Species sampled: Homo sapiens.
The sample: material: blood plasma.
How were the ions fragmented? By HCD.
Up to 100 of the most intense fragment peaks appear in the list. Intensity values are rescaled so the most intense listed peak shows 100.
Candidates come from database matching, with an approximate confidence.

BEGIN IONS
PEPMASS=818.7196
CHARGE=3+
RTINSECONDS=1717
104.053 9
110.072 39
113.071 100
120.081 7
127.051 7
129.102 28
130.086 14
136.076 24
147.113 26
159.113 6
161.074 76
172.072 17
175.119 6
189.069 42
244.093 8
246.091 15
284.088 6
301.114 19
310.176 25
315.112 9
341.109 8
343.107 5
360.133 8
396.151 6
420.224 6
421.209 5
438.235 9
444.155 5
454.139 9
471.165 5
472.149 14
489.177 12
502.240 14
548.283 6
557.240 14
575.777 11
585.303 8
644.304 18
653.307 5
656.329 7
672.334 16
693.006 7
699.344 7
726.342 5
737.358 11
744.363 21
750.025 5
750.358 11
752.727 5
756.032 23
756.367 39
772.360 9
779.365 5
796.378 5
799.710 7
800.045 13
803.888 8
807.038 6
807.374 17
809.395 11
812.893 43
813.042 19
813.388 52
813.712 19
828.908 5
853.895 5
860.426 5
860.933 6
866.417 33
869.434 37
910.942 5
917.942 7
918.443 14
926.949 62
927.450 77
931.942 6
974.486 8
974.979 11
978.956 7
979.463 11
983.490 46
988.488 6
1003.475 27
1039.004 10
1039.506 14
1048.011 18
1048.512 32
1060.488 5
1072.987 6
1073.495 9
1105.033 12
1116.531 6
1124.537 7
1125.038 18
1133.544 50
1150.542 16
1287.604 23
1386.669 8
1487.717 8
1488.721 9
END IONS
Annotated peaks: y1 = 147.113, y2 = 310.176, y3 = 438.235, y4 = 585.303, y5 = 672.334, y6 = 809.395, y7 = 866.417, y8 = 1003.475, y8 2+ = 502.240, y9 = 1150.542, y9 2+ = 575.777, y10 = 1287.604, y10 2+ = 644.304, y11 = 1386.669, y12 = 1487.717, y12 2+ = 744.363, y13 2+ = 812.893, y14 2+ = 869.434, y15 2+ = 926.949, y16 2+ = 983.490, y17 2+ = 1048.011, y18 2+ = 1105.033, y19 2+ = 1133.544, y19 3+ = 756.032, y20 3+ = 799.710, b2 = 189.069, b3 = 246.091, b4 = 360.133, b5 = 489.177, b13 2+ = 726.342, b19 2+ = 1072.987, y1-H2O = 129.102, y1-NH3 = 130.086, y3-H2O = 420.224, y3-NH3 = 421.209, y13-H2O 2+ = 803.888, y14-H2O 2+ = 860.426, y15-H2O 2+ = 917.942, y15-NH3 2+ = 918.443, y16-H2O 2+ = 974.486, y16-NH3 2+ = 974.979, y17-H2O 2+ = 1039.004, y17-NH3 2+ = 1039.506, y19-H2O 2+ = 1124.537, y19-NH3 2+ = 1125.038, b4-NH3 = 343.107, b5-H2O = 471.165, b5-NH3 = 472.149, a2 = 161.074, parent-NH3 3+ = 813.042, GN internal = 172.072, NE internal = 244.093, GNE internal = 301.114, imm(M) = 104.053, imm(H) = 110.072, imm(F) = 120.081, imm(Y) = 136.076, y19 3+ M+1 = 756.367, y20 3+ M+1 = 800.045, y13 2+ M+1 = 813.388, y14-H2O 2+ M+1 = 860.933, y15 2+ M+1 = 927.450, y17 2+ M+1 = 1048.512, b19 2+ M+1 = 1073.495, y12 M+1 = 1488.721
Putative IDs: {"GMGNEIDLHTVHFHGHSFQYK": "99%"}
Modified residues: none | Theoretical neutral mass: 2453.1335 Da | Precursor error: +1.4 ppm | Source protein: Ceruloplasmin (CP, P00450) | Protein positions: 986-1006